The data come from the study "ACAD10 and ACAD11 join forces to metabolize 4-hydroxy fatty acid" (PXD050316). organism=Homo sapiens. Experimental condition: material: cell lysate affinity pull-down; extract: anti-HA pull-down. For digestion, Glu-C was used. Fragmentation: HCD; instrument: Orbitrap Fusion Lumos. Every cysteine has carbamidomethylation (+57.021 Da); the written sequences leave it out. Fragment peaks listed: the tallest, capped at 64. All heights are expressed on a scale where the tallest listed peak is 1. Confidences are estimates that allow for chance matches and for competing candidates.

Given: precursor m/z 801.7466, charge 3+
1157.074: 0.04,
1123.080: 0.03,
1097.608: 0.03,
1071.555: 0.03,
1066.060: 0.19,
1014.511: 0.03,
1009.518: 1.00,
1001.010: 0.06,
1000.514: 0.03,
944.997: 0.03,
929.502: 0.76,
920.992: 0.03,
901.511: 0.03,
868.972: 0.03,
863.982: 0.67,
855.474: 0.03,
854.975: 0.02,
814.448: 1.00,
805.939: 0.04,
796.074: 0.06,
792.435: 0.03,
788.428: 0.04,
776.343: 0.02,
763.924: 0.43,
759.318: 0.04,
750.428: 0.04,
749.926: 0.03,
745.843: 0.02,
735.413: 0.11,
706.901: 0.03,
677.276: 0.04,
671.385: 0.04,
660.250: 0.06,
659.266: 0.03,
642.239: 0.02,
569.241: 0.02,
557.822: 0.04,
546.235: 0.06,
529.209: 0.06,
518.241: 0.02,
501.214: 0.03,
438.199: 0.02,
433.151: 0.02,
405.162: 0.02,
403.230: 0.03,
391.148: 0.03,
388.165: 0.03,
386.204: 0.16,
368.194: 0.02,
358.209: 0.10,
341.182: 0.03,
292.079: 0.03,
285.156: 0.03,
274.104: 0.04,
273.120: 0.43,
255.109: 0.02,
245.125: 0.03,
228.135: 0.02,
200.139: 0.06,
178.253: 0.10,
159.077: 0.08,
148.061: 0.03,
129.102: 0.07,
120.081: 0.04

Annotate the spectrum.
148.06 = y1; 159.08 = b2; 200.14 = internal-NL-CO; 228.14 = internal-NL; 245.13 = a3; 255.11 = b3-H2O; 273.12 = b3; 285.16 = internal-GNL; 292.08 = internal-CM; 358.21 = a4; 368.19 = b4-H2O; 386.20 = b4; 388.17 = internal-NLC; 391.15 = internal-CMV; 405.16 = internal-LCM; 518.24 = a5; 529.21 = b5-NH3; 546.24 = b5; 557.82 = y10^2; 659.27 = b6-H2O; 660.25 = b6-NH3; 671.39 = y12^2; 677.28 = b6; 706.90 = y13^2; 735.41 = y14^2; 759.32 = b7-NH3; 763.92 = y15^2; 776.34 = b7; 788.43 = y7; 796.07 = prec-NH3^3; 805.94 = y16-NH3^2; 814.45 = y16^2; 854.98 = y17-H2O^2; 855.47 = y17-NH3^2; 863.98 = y17^2; 901.51 = y8; 920.99 = y18-NH3^2; 929.50 = y18^2; 1000.51 = y19-H2O^2; 1001.01 = y19-NH3^2; 1009.52 = y19^2; 1066.06 = y20^2; 1097.61 = y10-NH3; 1123.08 = y21^2

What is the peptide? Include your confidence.
TGNLCMVTGGANLGRIGVITNRE - 99%

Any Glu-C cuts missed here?
None.

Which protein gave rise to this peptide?
Small ribosomal subunit protein eS4, X isoform (RPS4X, P62701), residues 177 to 199.